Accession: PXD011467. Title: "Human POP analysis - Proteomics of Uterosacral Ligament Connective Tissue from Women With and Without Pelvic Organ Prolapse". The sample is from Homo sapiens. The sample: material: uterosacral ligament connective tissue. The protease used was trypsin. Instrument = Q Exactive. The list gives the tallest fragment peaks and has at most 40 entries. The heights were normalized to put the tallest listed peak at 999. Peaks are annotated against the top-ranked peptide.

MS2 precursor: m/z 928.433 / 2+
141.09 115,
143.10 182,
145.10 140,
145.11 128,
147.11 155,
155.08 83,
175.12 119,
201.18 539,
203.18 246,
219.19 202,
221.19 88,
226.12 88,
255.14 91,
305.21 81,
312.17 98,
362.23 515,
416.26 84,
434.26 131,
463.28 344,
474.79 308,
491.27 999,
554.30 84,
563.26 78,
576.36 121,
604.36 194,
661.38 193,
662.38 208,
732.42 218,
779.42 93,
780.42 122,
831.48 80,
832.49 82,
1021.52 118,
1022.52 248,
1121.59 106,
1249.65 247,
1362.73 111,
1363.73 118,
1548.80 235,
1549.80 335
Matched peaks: 175.12: y1, 434.26: b1, 563.26: y5, 662.38: b3
Sequence: (itraq8)-ELDEATESNEAMGR
Probability correct: 90%
Modifications: an iTRAQ 8-plex tag on the N-terminus
Molecular formula: C67[13C]7H122N21[15N]O31S
Theoretical neutral mass: 1854.8572 Da
Matched intensity: 7%
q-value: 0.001
Protein match: Myosin-11 (MYH11, P35749)
Location: 1906-1919
Protein's organism: Homo sapiens
Order not fixed by the main ion series: L2-D3, E4-N9, E10-G13